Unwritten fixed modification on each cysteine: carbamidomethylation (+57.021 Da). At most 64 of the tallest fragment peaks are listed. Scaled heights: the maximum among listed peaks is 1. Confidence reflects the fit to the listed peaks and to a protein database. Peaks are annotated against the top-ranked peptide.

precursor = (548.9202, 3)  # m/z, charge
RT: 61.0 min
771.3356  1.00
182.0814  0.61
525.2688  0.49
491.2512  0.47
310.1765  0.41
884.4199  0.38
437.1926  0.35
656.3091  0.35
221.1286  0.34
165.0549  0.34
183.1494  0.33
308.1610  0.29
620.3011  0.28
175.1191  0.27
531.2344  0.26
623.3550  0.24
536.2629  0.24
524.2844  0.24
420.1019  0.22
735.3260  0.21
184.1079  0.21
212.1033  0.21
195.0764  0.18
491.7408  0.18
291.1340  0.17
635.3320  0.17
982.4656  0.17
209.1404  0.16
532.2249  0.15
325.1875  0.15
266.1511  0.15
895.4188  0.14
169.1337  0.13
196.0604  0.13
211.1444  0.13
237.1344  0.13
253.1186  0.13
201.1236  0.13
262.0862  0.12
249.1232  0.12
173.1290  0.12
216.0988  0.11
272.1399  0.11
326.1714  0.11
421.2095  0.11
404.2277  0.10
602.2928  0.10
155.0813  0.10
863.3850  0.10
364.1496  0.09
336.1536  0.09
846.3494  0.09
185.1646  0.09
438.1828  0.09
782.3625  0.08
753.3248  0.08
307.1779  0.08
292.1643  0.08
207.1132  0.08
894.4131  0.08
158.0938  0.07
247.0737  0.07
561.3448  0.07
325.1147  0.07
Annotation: y1 +R = 175.1191 | y3 +TQ = 404.2277 | y4 +S = 491.2512 | y5 +E = 620.3011 | y6 +D = 735.3260 | y7 +Q = 863.3850 | b3 +(+26)-SWH = 437.1926 | b4 +V = 536.2629 | b5 +V = 635.3320 | b6 +M(ox) = 782.3625 | y1-NH3 = 158.0938 | y5-H2O = 602.2928 | y7-NH3 = 846.3494 | a2 = 272.1399
Match: (+26)-SWHVVM(ox)QDESTQR
ID confidence: 85%
Not ruled out: anything else - 15%
Precursor mass error: +1.6 ppm | Explained intensity: 21% | Stretches of unproven order: S1-H3, T11-Q12

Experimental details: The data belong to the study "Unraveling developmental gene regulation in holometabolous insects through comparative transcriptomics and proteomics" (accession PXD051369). Taxonomy: Bombyx mori. Conditions of this sample: material: whole animal; time: egg, freshly laid (white); stage: egg. Digestion of the proteins employed trypsin. Instrument = Orbitrap Exploris 480; fragmentation = HCD.